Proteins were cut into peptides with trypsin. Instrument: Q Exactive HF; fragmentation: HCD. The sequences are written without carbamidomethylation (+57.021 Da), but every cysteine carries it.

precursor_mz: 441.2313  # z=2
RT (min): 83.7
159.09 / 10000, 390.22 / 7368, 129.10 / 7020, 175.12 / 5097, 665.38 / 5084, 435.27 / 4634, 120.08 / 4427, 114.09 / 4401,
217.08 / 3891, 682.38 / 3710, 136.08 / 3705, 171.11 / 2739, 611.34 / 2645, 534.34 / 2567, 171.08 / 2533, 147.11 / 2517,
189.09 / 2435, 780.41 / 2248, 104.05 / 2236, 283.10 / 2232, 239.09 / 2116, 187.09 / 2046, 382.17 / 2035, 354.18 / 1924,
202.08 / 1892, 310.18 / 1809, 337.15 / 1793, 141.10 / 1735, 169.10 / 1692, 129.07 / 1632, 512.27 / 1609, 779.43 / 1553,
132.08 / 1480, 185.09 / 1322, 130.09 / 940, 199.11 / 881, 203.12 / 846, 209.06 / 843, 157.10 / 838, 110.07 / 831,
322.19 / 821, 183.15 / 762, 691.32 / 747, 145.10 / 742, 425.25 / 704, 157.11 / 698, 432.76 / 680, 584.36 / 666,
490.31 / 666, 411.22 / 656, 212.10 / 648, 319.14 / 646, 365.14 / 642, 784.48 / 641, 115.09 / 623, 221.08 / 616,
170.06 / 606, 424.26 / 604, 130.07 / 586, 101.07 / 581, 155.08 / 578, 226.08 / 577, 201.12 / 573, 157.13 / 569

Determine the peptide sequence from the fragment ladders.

Precursor: m/z 441.2313; charge: 2+; neutral mass: 880.448 Da.

Stepping through the y ions from the C-terminus, beginning from water plus a proton (19.018):
y1 175.12: +156.10 = R
y2 322.19: +147.07 = F
y3 435.27: +113.08 = L/I
y4 534.34: +99.07 = V
y5 665.38: +131.04 = M
y6 780.41: +115.03 = D
Step from the last y ion to MH+: 101.05 = T

Calculated mass 880.448 Da; matched peptide TDMVIFR. Telling L from I takes more than these masses.

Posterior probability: 0.99
Interpreted peaks: 175.12 y1, 665.38 y5, 435.27 y3, 120.08 imm. F, 217.08 b2, 534.34 y4, 189.09 a2, 780.41 y6, 104.05 imm. M, 322.19 y2, 157.11 y1-H2O